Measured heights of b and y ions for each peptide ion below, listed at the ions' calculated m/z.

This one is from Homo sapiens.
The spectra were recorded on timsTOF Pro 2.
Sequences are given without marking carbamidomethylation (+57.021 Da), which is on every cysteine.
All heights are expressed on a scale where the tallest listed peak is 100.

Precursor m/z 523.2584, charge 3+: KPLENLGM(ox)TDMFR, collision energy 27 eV
322.187:48.1 y2+
339.239:50.9 b3+
348.208:23.6 b6++
376.719:40.6 b7++
450.236:58.5 b8++
453.228:76.4 y3+
468.282:34.9 b4+
568.255:25.5 y4+
582.325:100.0 b5+
669.302:83.0 y5+
695.409:38.7 b6+
752.430:99.1 b7+
816.338:30.2 y6+
873.359:10.4 y7+
899.466:9.4 b8+

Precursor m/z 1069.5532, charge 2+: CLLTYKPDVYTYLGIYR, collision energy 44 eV
488.254:49.1 b4+
508.288:21.1 y4+
885.483:100.0 y7+
1359.694:47.4 y11+
1487.789:38.6 y12+

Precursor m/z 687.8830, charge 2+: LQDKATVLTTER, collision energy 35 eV
357.177:100.0 b3+
405.209:94.5 y3+
485.272:71.4 b4+
506.257:31.9 y4+
556.309:70.3 b5+
619.341:25.3 y5+
657.357:27.5 b6+
718.409:23.1 y6+
756.425:48.3 b7+
819.457:65.9 y7+
869.509:41.7 b8+
890.494:64.8 y8+
1018.589:11.0 y9+
1133.616:12.1 y10+

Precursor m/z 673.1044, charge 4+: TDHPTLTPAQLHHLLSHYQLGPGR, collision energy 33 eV
232.140:17.4 y2+
329.193:35.5 y3+
354.141:47.1 b3+
383.690:35.5 b7++
386.215:57.2 y4+
432.217:34.8 b8++
464.243:79.0 y8++
499.299:100.0 y5+
507.759:35.5 y9++
552.241:7.2 b5+
564.301:31.9 y10++
620.844:34.8 y11++
627.357:40.6 y6+
656.836:21.7 b12++
665.325:28.3 b6+
689.373:26.8 y12++
725.365:62.3 b13++
757.902:68.8 y13++
766.373:15.9 b7+
790.421:8.0 y7+
838.449:19.6 b15++
878.474:18.1 y15++
881.965:52.2 b16++
913.992:7.2 y16++
927.480:8.0 y8+
950.495:29.0 b17++
962.519:90.6 y17++
1013.042:32.6 y18++
1014.512:39.1 y9+
1062.521:7.2 b10+
1069.584:39.8 y19++
1175.605:15.2 b11+
1240.680:7.2 y11+
1312.664:32.6 b12+
1377.739:8.7 y12+
1514.797:8.0 y13+

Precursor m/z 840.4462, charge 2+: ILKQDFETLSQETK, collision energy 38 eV
248.160:100.0 y2+
355.270:93.6 b3+
377.203:17.7 y3+
483.329:17.7 b4+
505.262:61.3 y4+
592.294:38.7 y5+
598.356:50.0 b5+
705.378:17.7 y6+
745.424:93.6 b6+
806.425:38.7 y7+
874.467:38.7 b7+
935.468:16.1 y8+
975.515:17.7 b8+
1082.536:17.7 y9+
1088.599:21.0 b9+
1197.563:93.6 y10+
1325.622:87.1 y11+
1453.717:45.2 y12+

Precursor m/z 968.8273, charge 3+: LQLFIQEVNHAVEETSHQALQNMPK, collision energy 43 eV
242.150:59.5 b2+
355.234:58.3 b3+
375.206:40.5 y3+
489.249:67.9 y4+
502.302:33.3 b4+
577.293:33.3 y10++
615.386:27.4 b5+
617.308:28.6 y5+
743.445:13.1 b6+
756.859:84.5 y13++
801.429:58.3 y7+
910.441:25.0 y16++
929.487:63.1 y8+
971.556:11.9 b8+
1016.997:13.1 y18++
1066.546:29.8 y9+
1081.518:100.0 y19++
1145.548:11.9 y20++
1153.578:13.1 y10+
1202.090:26.2 y21++
1208.616:34.5 b21++
1254.626:31.0 y11+
1265.638:26.2 b22++
1275.624:15.5 y22++
1331.158:53.6 b23++
1332.166:53.6 y23++
1383.669:40.5 y12+
1392.763:65.5 b12+

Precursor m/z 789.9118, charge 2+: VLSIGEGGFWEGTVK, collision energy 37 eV
300.192:21.2 b3+
404.250:87.9 y4+
470.297:34.8 b5+
533.293:47.0 y5+
599.340:74.2 b6+
719.372:77.3 y6+
866.441:74.2 y7+
923.462:31.8 y8+
980.484:65.1 y9+
1109.526:100.0 y10+
1166.548:62.1 y11+
1279.632:16.7 y12+
1366.664:15.1 y13+
1479.748:31.8 y14+

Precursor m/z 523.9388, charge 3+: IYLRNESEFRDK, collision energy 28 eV
277.155:6.2 b2+
391.196:25.7 y6++
418.241:3.2 y3+
512.738:12.4 y8++
565.309:34.5 y4+
590.789:6.5 y9++
647.331:100.0 y10++
694.352:11.8 y5+
712.352:7.7 b11++
728.863:94.1 y11++
781.384:13.6 y6+
789.425:3.2 b6+
910.427:10.3 y7+
1005.500:15.3 b8+
1024.469:13.6 y8+
1152.568:8.0 b9+

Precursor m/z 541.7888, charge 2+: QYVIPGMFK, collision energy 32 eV
294.181:54.4 y2+
391.198:31.6 b3+
425.222:27.9 y3+
482.243:53.2 y4+
579.296:100.0 y5+
692.380:62.0 y6+
791.448:98.7 y7+
954.512:12.7 y8+

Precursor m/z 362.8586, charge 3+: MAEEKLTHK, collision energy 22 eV
284.172:50.6 y2+
295.136:27.9 b5++
332.127:19.0 b3+
378.224:100.0 y6++
385.219:78.5 y3+
461.170:79.7 b4+
478.264:15.2 y8++
498.303:55.7 y4+
626.398:49.4 y5+
702.349:62.0 b6+
755.441:15.2 y6+

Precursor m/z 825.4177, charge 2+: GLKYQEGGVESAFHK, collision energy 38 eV
284.172:71.4 y2+
431.240:63.1 y3+
462.271:67.9 b4+
589.309:15.5 y5+
590.330:50.0 b5+
718.352:69.0 y6+
719.372:67.9 b6+
817.420:27.4 y7+
874.442:31.0 y8+
931.463:35.7 y9+
932.484:53.6 b9+
1060.506:40.5 y10+
1061.526:28.6 b10+
1148.558:100.0 b11+
1188.564:54.8 y11+
1351.628:26.2 y12+
1366.664:47.6 b13+
1479.723:53.6 y13+
1503.723:11.9 b14+

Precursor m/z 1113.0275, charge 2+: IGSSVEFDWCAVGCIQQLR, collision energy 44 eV
288.203:63.8 y2+
416.262:57.5 y3+
544.320:12.5 y4+
573.288:30.0 b6+
657.404:37.5 y5+
720.356:100.0 b7+
817.435:13.7 y6+
874.456:96.2 y7+
973.525:32.5 y8+
1021.463:65.0 b9+
1204.593:26.2 y10+
1351.599:32.5 b12+
1390.672:12.5 y11+
1505.699:50.0 y12+

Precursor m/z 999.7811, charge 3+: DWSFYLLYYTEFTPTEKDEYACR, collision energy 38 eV
302.114:50.0 b2+
389.146:35.1 b3+
536.214:17.6 b4+
634.782:64.8 y10++
699.277:13.5 b5+
812.361:72.9 b6+
925.445:75.7 b7+
1036.949:81.1 y16++
1093.491:54.1 y17++
1150.525:100.0 b18++
1268.558:43.2 y10+

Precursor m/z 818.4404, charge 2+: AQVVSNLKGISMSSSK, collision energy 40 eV
200.103:43.0 b2+
234.145:39.5 y2+
299.171:50.0 b3+
321.177:31.4 y3+
398.240:84.9 b4+
408.209:51.2 y4+
485.272:82.6 b5+
539.249:27.9 y5+
599.315:43.0 b6+
626.281:17.4 y6+
712.399:65.1 b7+
739.365:27.9 y7+
796.387:54.6 y8+
840.494:57.0 b8+
897.515:50.0 b9+
924.482:53.5 y9+
1010.599:38.4 b10+
1037.566:100.0 y10+
1097.631:74.4 b11+
1151.609:30.2 y11+
1228.672:65.1 b12+
1238.641:27.9 y12+
1337.709:51.2 y13+
1402.736:29.1 b14+
1436.778:79.1 y14+
1489.768:12.8 b15+